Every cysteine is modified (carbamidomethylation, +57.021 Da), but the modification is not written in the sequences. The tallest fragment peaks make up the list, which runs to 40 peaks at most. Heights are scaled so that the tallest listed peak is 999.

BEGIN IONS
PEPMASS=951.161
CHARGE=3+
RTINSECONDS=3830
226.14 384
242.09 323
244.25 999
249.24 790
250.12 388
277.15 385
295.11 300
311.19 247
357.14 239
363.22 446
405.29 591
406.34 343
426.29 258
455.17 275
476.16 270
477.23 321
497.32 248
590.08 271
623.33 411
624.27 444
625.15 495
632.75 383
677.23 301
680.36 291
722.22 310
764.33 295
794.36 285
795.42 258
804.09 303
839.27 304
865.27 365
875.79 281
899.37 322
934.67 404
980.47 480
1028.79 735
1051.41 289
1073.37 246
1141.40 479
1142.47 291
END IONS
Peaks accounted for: 357.14: y3-H2O; 625.15: b6; 677.23: y7; 680.36: b13-H2O 2+; 722.22: b7-H2O; 764.33: y8; 794.36: y15 2+; 839.27: b8; 865.27: y9; 1141.40: y11; 1142.47: y11 13C
Hits:
* LSNPNVDVLPQSLAYVIYTSGSTGMPK (0.90)
Mods: none | Theoretical neutral mass: 2850.4473 Da | Matched intensity: 24% | Cleavages seen: 7 of 26 | Taxon: Bacillus subtilis | Precursor neutral mass: 2850.461 Da | Residues whose order the peaks leave open: L1-V6, D7-V8, L9-S12, L13-V16, I17-Y18, G21-K27

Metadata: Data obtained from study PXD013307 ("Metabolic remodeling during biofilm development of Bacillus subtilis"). The sample comes from Bacillus subtilis subsp. subtilis NCIB 3610 = ATCC 6051 = DSM 10. Recorded for this sample: strain: NCIB 3610; material: pellicle biofilm cells; time: 32 h. Proteins were cut into peptides with trypsin. Method used for fragmentation: HCD. Low-resolution MS/MS; allow 0.5 m/z on fragment masses.